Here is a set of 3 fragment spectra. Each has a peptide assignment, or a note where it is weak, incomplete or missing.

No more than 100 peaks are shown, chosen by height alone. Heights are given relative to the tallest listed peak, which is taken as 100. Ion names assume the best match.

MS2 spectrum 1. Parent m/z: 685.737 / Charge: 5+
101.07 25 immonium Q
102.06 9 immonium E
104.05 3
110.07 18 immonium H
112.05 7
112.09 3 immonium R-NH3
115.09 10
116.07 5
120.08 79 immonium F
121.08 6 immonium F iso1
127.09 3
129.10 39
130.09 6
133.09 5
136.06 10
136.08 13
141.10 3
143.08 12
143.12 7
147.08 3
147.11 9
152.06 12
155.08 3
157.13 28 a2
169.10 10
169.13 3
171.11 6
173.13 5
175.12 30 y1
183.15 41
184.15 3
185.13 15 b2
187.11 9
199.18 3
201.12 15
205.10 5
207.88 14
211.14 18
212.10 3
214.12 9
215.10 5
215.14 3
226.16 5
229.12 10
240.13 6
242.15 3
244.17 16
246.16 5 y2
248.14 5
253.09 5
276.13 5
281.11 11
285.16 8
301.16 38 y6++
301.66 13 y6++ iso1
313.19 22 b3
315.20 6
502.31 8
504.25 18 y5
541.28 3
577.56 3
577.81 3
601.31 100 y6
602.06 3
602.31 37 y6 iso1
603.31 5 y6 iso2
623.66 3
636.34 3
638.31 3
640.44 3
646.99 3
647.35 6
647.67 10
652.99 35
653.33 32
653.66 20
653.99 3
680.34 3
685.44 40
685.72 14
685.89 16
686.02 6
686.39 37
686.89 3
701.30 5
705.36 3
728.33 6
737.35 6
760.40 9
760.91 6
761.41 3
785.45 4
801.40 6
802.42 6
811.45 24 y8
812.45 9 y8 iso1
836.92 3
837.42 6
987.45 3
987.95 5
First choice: AIQFGFDES[+79.9663]PAITHSTPHAAGSVPIPIPGSNAR picked at isotope +2
Posterior probability: 35%
Close rivals: AIQFGFDESPAITHSTPHAAGS[+79.9663]VPIPIPGSNAR picked at isotope +2 20%; AIQFGFDESPAITHST[+79.9663]PHAAGSVPIPIPGSNAR picked at isotope +2 20%; AIQFGFDESPAITHS[+79.9663]TPHAAGSVPIPIPGSNAR picked at isotope +2 5%
Same sequence; the site is what is uncertain.
Organism: Neurospora crassa

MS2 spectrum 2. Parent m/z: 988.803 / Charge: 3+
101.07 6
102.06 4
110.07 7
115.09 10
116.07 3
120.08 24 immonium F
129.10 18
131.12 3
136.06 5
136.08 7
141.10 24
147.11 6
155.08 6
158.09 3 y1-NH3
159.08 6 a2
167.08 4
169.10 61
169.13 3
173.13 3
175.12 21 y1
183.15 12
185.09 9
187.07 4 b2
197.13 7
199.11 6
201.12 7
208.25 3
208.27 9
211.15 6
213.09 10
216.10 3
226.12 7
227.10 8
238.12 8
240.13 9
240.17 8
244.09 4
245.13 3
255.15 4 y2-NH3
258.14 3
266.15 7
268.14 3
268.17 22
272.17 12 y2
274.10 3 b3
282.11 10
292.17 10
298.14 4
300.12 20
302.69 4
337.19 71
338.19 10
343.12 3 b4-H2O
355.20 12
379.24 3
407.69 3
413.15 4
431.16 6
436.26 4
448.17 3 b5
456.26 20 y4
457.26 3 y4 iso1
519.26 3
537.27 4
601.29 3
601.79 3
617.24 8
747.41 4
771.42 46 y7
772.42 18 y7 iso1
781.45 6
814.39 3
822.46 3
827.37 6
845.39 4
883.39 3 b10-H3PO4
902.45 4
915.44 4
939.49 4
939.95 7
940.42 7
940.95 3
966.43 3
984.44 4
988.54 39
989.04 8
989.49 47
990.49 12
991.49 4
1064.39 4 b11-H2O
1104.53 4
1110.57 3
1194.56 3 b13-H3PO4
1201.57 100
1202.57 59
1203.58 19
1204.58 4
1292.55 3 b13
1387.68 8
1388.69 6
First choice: DASSSPS[+79.9663]PTATPIPAVSVPDSM[+15.9949]PFAPSPR picked at isotope +2
Posterior probability: 35%
Close rivals: DASSSPSPTAT[+79.9663]PIPAVSVPDSM[+15.9949]PFAPSPR picked at isotope +2 10%; DASSS[+79.9663]PSPTATPIPAVSVPDSM[+15.9949]PFAPSPR picked at isotope +2 5%
Same sequence; the site is what is uncertain.

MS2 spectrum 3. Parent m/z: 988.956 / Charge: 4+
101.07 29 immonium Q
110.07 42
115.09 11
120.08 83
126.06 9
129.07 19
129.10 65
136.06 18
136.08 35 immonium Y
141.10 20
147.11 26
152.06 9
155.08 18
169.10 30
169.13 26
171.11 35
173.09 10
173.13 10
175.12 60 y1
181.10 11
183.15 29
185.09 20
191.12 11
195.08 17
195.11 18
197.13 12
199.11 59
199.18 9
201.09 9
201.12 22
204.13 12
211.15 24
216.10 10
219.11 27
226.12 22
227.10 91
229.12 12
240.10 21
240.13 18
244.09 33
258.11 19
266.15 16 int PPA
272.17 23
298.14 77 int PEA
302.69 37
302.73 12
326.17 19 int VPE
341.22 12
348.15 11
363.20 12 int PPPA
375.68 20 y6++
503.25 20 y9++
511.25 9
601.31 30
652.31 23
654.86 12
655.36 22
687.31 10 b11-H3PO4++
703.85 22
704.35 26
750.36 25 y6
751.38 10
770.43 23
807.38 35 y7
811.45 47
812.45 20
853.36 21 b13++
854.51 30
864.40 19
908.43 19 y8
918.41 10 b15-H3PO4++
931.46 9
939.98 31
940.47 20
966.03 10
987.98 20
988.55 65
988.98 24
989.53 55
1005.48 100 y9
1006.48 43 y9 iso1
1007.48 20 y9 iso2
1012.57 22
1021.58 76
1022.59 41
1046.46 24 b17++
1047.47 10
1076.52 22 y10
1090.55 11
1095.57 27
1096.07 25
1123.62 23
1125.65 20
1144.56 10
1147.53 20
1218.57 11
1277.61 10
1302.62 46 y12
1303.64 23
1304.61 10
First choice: RRS[+79.9663]QNQDYDLDYALDTGPPPPAVPEAPTGPPMSYR picked at isotope +1
Posterior probability: 75%
Close rivals: RRSQNQDY[+79.9663]DLDYALDTGPPPPAVPEAPTGPPMSYR picked at isotope +1 5%
Same sequence; the site is what is uncertain.
Organism: Neurospora crassa

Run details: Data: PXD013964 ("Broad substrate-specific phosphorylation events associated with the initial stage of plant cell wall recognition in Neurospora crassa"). The analysed material came from Neurospora crassa. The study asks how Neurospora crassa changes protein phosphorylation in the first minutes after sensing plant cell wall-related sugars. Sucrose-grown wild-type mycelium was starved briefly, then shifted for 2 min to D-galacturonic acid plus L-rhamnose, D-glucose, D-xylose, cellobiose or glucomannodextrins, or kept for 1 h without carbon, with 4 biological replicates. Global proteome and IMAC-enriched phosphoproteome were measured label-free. Proteins were cut into peptides with trypsin. The mass spectrometer used for acquisition was Q Exactive.